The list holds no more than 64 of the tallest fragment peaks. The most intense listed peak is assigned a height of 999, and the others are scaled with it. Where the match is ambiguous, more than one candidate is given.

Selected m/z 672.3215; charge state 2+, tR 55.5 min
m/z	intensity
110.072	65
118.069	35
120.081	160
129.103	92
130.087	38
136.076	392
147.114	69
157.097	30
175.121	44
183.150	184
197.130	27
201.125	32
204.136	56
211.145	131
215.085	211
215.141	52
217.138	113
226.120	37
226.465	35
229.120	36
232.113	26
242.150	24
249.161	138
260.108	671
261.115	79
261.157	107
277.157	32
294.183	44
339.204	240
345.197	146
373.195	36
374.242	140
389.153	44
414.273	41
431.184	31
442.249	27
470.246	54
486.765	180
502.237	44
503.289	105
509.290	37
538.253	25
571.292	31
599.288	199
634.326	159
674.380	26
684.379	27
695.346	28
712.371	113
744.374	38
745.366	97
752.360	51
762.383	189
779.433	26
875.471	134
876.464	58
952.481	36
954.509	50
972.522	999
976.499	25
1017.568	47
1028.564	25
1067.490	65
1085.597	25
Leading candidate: YLDSLDVEDFK, probability 0.99
Monoisotopic mass: 1342.6293 Da
Mass error: -0.6 ppm
Cleavages seen: 6 of 10
Identified fragments: imm(F) = 120.081, y1-H2O = 129.103, y1-NH3 = 130.087, imm(Y) = 136.076, y1 = 147.114, a2 = 249.161, b2 = 277.157, y2 = 294.183, y4 = 538.253, y6 = 752.360, y8 = 952.481, y9 = 1067.490

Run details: Digestion was done with trypsin. Peptides were fragmented with HCD.